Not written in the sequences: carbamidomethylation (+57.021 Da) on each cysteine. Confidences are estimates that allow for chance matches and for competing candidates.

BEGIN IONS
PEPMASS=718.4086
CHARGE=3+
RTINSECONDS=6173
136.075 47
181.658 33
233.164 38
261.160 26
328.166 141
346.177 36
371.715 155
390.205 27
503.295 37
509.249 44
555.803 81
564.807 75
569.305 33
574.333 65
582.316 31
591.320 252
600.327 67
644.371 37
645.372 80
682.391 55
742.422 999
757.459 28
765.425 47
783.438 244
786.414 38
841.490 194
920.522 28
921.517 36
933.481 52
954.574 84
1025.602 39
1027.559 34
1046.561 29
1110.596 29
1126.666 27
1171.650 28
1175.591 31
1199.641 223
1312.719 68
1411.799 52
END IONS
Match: SRPEVLTPFTAIVPAAGLGTR
ID confidence: firm
Modifications: none; Molecular formula: C97H161N27O28; Calculated monoisotopic mass: 2152.2004 Da; From protein: UTP--glucose-1-phosphate uridylyltransferase (galU, O05576); Protein positions: 2-22; Precursor neutral mass: 2152.204 Da
Peak identities: int(TPF-H2O) (328.166), int(TPF) (346.177), y8++ (371.715), y5 (503.295), b10-H2O++ (555.803), b10++ (564.807), b5 (569.305), y6 (574.333), b11-H2O++ (591.320), b11++ (600.327), y7 (645.372), b6 (682.391), y8 (742.422), b7-H2O (765.425), b7 (783.438), y9 (841.490), y10 (954.574), b9 (1027.559), b10-H2O (1110.596), y12 (1126.666), a11 (1171.650), b11 (1199.641), b12 (1312.719), b13 (1411.799)

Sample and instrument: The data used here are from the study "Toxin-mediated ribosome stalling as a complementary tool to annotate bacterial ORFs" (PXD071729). Source organism: Mycobacterium tuberculosis H37Rv. Proteins were subjected to digestion with trypsin. Note that the instrument was Orbitrap Eclipse.